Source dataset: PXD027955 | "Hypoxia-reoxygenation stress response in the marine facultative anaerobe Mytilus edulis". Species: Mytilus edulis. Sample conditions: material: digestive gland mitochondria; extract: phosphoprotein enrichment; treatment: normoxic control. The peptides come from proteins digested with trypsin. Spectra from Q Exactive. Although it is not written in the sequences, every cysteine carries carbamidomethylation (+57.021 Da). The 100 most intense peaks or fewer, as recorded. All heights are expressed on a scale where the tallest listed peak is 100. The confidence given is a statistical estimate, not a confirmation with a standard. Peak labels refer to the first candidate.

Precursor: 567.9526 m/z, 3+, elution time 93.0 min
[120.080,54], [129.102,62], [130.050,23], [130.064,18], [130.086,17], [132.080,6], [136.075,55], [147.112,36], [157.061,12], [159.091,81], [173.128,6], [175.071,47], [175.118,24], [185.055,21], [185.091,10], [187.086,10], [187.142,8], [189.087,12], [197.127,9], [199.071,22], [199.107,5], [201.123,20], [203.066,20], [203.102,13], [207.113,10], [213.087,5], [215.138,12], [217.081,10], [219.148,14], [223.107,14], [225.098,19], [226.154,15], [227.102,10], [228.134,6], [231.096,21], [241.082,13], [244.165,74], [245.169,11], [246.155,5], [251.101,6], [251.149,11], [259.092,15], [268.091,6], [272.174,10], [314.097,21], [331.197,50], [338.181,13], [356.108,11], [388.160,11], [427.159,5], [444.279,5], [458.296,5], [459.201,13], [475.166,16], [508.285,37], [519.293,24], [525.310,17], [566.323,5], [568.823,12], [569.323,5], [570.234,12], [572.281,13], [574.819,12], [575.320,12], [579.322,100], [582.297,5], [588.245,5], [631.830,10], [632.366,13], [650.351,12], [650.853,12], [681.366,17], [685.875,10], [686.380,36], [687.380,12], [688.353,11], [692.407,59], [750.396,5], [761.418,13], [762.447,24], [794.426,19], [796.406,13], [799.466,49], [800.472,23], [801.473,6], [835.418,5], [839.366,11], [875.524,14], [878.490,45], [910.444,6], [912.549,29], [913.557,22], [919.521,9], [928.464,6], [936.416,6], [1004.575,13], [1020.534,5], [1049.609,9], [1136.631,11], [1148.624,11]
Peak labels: 147.112 y1 +K, 244.165 y2 +P, 331.197 y3 +S, 444.279 y4 +I, 686.380 y6 +NQ, 799.466 y7 +L, 912.549 y8 +L, 1049.609 y9 +H, 525.310 y9^2, 1136.631 y10 +S, 650.351 y11^2 +Y, 685.875 y12^2 +A, 750.396 y13^2 +E, 203.066 b2 +DS, 129.102 y1-18, 130.086 y1-17, 226.154 y2-18, 185.055 b2-18, 314.097 b3-18, 175.071 a2, 338.181 internal SHL, 388.160 internal YSH, 459.201 internal AYSH, 136.075 Y immonium, 245.169 y2+i, 650.853 y11^2+i, 687.380 y6+i, 800.472 y7+i, 801.473 y7+2i, 913.557 y8+i
Putative peptide: DSEAYSHLLNQISPK
How sure: 99%
Monoisotopic mass: 1700.8370 Da
Error: -0.6 ppm
Share of listed intensity explained: 39%
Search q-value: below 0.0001
Source protein: PLS3 (MEDL_23495, A0A8S3RSA0)
Taxon: Mytilus edulis
Observed mass: 1700.836 Da
Order not shown by the fragments: D1-S2, N10-Q11